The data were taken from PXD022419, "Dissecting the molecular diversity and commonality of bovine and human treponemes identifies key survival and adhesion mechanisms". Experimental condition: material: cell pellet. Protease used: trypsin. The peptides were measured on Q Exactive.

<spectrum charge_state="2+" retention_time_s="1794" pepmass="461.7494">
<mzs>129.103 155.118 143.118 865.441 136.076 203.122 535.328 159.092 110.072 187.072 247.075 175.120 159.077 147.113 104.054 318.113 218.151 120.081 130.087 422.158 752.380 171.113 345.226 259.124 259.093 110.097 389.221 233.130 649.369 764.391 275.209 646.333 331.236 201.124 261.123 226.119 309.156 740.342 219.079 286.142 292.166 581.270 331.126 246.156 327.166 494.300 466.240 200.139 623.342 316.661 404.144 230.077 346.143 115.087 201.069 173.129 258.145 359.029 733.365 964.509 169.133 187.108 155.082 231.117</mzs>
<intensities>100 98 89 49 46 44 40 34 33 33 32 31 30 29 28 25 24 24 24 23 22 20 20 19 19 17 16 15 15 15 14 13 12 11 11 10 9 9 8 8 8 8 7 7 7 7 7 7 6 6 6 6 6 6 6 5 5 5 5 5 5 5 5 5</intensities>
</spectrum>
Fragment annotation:
y(1) 147.113
y(2) 218.151
y(3) 331.236
y(4) 494.300
y(5) 623.342
y(6) 752.380
b(2) 171.113
y(1)-H2O 129.103
y(1)-NH3 130.087
y(2)-H2O 200.139
y(2)-NH3 201.124
a(2) 143.118
internal EEY-H2O 404.144
internal EEY 422.158
Imm-Y 136.076
Top candidate: AVEEYIAK (confident, 99%)
Modified residues: none
Elemental formula: C42H67N9O14
Calculated monoisotopic mass: 921.4807 Da
Precursor error: +3.8 ppm
Backbone bonds with an ion: 6 of 7
Order not fixed by the main ion series: A1-V2
Likely interfering peptide: VMDAVTDNPYKK (3+, m/z 460.90): b(2) 231.117, y(2) 275.209, b(3) 346.143, y(4) 535.328, y(5) 649.369, y(6) 764.391, y(7) 865.441, y(8) 964.509